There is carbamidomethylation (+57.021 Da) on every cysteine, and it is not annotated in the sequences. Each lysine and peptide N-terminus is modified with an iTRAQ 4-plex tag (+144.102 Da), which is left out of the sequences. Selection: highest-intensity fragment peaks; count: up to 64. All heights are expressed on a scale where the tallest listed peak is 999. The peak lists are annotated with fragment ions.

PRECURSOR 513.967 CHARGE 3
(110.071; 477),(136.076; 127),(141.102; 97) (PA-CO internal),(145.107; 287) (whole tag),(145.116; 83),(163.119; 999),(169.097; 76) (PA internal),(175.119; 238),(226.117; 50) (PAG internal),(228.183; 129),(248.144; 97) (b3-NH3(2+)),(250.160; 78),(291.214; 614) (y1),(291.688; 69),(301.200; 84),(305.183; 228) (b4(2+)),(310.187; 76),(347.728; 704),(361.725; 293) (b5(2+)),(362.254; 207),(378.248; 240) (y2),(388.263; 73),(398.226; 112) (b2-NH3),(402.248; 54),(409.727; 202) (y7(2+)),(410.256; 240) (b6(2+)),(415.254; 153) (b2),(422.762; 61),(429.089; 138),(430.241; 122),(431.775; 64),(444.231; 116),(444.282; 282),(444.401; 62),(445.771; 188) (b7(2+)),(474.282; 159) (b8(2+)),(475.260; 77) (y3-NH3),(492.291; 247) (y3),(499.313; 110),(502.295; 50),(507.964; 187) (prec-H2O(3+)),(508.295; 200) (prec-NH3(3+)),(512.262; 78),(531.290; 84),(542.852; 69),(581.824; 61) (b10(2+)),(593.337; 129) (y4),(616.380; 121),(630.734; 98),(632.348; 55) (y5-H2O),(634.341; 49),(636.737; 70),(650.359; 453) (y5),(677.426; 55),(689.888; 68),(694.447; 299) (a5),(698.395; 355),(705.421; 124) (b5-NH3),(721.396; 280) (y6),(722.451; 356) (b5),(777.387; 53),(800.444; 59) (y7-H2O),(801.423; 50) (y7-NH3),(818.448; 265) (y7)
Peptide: NRPPLPAGTNSK
Certainty: very high, 99%
Formula: C61[13C]6H114N20[15N]2O19 | Calculated mass: 1538.8773 Da | Backbone bonds with an ion: 9 of 11 | Source protein: Lamina-associated polypeptide 2, isoform alpha (TMPO, P42166) | Position in protein: 49-60 | Organism: Homo sapiens

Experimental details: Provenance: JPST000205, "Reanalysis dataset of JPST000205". Source species: Homo sapiens. Recorded for this sample: strain: HCT116; material: cells; health: colorectal cancer; itraq mix: metastatic clone (116, 117) vs non-metastatic parent clone (114, 115). Peptides were produced with trypsin as the protease. The mass spectrometer used for acquisition was LTQ Orbitrap Velos.